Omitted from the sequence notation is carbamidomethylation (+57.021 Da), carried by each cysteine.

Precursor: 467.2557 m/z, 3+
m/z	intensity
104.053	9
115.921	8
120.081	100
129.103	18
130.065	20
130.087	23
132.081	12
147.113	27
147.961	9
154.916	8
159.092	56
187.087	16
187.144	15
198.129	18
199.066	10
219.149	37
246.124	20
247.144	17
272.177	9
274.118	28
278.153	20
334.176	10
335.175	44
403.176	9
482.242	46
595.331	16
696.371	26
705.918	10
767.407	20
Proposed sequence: VFSWLATLFGMK
Reliability: high
PTMs: none
Chemical formula: C69H102N14O15S
Intensity explained: 78%
Bonds covered: 9 of 11
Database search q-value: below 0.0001
Peaks accounted for: 147.113 = y1; 278.153 = y2; 335.175 = y3; 482.242 = y4; 595.331 = y5; 696.371 = y6; 767.407 = y7; 247.144 = b2; 334.176 = b3; 129.103 = y1-H2O; 130.087 = y1-NH3; 219.149 = a2; 246.124 = SW-CO internal; 274.118 = SW internal; 104.053 = imm(M); 120.081 = imm(F); 159.092 = imm(W)

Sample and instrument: Proteins were subjected to digestion with trypsin. The fragments were produced by HCD.